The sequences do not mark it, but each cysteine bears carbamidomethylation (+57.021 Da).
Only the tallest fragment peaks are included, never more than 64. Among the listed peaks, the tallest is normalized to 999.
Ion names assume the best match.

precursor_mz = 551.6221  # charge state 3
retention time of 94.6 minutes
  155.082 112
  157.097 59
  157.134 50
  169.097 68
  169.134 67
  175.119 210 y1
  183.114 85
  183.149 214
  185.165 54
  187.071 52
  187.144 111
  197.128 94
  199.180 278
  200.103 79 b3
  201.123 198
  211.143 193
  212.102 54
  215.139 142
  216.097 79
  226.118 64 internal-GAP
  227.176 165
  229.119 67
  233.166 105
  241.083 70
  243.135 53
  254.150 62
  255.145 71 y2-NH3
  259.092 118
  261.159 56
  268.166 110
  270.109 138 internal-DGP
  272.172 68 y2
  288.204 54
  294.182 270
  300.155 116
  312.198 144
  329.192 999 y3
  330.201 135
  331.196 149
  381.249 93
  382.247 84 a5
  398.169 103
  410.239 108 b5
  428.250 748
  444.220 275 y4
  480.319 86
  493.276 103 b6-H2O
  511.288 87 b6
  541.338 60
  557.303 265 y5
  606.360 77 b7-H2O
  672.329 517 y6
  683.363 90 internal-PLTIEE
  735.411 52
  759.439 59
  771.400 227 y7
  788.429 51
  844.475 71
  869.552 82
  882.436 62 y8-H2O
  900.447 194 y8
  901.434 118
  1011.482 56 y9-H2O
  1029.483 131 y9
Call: AGAPLTIEEVDLDGPR
Posterior probability: 0.99
Modifications: none; Intensity explained: 43%; Cleavages seen: 12 of 15; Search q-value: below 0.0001; Taxon: Cupriavidus metallidurans; Observed mass: 1651.844 Da

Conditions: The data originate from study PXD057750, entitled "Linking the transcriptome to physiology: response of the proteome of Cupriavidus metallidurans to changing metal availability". The sample material stems from Cupriavidus metallidurans CH34. Recorded for this sample: medium: Tris-buffered mineral salt medium with sodium gluconate. The digest was prepared with trypsin. Instrument = Orbitrap Exploris 480; fragmentation = HCD.